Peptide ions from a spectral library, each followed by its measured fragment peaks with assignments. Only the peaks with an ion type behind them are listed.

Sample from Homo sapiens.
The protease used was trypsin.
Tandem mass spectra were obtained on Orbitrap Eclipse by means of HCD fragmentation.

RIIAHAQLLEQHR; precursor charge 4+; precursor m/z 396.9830
110.071 433 imm H
175.119 471 y1
212.109 214 y3-NH3++
296.191 999 b5++
312.179 232 y2
331.711 419 b6++
389.221 842 y6-H2O++
423.214 260 y3-NH3
440.238 352 y3
452.281 318 b8++
454.316 676 b4
551.268 203 y4-H2O
552.256 183 y4-NH3
569.284 468 y4
662.414 315 b6
Certainty: 0.99